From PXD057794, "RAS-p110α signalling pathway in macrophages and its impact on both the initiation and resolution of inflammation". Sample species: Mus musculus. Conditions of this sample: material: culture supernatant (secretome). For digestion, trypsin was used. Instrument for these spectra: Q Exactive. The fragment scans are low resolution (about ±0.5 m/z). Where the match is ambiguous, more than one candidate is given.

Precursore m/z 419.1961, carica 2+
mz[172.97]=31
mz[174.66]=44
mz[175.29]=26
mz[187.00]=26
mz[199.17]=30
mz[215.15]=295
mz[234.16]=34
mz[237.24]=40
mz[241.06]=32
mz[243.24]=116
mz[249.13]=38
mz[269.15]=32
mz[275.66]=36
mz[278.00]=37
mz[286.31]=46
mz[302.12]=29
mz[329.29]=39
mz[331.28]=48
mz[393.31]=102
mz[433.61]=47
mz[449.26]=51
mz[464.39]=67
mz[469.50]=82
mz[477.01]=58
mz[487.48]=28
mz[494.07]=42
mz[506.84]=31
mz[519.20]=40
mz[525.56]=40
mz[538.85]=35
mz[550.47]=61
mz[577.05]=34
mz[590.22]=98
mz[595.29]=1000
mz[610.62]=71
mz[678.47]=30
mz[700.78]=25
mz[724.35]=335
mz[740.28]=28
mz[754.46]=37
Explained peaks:
* 215.15 = a_2
* 243.24 = b_2
* 393.31 = y_3
* 464.39 = y_4
* 595.29 = y_5
* 724.35 = y_6
Likeliest peptide: IEMAMDK [95%]
Error: +0.5 ppm
Backbone bonds with an ion: 4 of 6
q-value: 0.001
Taxon: Mus musculus
Neutral mass: 836.378 Da
Stretches of unproven order: M5-K7